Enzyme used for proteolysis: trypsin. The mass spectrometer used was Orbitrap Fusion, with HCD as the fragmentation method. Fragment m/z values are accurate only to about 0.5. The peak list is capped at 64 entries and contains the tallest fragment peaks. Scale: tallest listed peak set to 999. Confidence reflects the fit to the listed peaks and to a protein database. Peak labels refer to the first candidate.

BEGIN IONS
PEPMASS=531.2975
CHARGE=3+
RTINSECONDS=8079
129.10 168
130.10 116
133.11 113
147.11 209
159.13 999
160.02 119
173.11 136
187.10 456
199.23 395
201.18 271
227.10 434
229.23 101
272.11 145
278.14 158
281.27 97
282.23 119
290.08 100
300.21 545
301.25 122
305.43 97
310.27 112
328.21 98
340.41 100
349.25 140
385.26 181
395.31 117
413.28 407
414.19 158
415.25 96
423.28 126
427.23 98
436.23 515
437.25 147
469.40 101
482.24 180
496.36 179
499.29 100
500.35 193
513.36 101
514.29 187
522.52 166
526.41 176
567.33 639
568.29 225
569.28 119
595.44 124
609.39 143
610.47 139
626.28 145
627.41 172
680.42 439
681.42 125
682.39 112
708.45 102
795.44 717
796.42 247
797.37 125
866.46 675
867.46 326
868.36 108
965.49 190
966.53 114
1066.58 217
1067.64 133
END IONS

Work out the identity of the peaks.
- y1, 147.11
- y2, 278.14
- y3, 349.25
- y4, 436.23
- y5, 567.33
- y6, 680.42
- y7, 795.44
- y8, 866.46
- y9, 965.49
- y10, 1066.58
- b2, 187.10
- b3, 300.21
- b4, 413.28
- b5, 526.41
- b6, 627.41
- b10(2+), 513.36
- y1-H2O, 129.10
- b3-H2O, 282.23
- b4-H2O, 395.31
- b6-H2O, 609.39
- b7-H2O, 708.45
- a2, 159.13
- a4, 385.26
- b4+i, 414.19
- y4+i, 437.25
- y5+i, 568.29
- y6+i, 681.42
- y7+i, 796.42
- y8+i, 867.46
- y9+i, 966.53
- y10+i, 1067.64

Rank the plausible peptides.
{"SVLIITVADIMSAMK": 0.99}

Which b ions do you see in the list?
b2, b3, b4, b5, b6 and b10.